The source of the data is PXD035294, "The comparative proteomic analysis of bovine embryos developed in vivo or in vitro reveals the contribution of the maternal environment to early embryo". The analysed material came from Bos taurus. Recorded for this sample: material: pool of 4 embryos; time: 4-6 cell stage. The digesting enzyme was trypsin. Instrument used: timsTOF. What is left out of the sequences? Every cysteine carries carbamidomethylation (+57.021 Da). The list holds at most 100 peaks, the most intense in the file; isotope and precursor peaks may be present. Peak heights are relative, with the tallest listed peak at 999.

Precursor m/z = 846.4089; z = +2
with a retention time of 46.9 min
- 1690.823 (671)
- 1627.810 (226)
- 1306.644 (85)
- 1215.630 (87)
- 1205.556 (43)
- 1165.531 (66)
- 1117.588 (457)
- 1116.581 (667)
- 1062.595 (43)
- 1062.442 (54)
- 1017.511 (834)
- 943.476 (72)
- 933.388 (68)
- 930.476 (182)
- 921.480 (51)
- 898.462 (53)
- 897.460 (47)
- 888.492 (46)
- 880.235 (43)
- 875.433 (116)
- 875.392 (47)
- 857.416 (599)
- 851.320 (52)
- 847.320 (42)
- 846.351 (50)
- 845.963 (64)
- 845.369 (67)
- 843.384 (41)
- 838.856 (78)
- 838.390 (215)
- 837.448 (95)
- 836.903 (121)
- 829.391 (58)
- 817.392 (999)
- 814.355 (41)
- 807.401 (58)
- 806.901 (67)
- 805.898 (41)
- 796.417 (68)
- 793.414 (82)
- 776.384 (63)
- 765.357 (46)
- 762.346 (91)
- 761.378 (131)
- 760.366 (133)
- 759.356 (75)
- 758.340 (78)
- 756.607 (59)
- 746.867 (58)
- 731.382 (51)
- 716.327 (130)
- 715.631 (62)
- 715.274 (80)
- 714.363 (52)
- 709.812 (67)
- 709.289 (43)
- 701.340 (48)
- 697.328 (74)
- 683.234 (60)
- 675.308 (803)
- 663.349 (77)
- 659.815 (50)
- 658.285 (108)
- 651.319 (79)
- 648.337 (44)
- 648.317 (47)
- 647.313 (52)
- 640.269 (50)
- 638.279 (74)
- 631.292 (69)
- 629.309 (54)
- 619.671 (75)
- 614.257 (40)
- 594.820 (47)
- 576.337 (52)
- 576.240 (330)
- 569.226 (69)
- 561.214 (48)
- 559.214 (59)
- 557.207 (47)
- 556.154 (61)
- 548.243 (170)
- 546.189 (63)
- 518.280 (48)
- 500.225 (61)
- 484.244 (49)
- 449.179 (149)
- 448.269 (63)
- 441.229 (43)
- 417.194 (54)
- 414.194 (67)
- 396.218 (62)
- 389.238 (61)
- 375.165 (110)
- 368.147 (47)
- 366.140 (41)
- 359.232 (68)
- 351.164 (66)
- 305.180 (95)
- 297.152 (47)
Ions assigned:
760.366 y(6)
817.392 y(7)
930.476 y(8)
1017.511 y(9)
1116.581 y(10)
1215.630 y(11)
576.240 b(6)
675.308 b(7)
762.346 b(8)
875.433 b(9)
663.349 y(12)-H2O 2+
559.214 b(6)-NH3
658.285 b(7)-NH3
857.416 b(9)-H2O
548.243 a(6)
647.313 a(7)
375.165 internal M[Oxidation]QV
1117.588 y(10) isotope
Ranking:
#1 SGGM[Oxidation]QVVSLGPSCLQR (prob. 90%)
Mass error: -5.8 ppm
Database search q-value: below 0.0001
Source protein: Metalloendopeptidase (ASTL, A0AAA9SZV8)
Precursor neutral mass: 1690.803 Da
Residues the ladder does not order: S1-Q5, P11-R16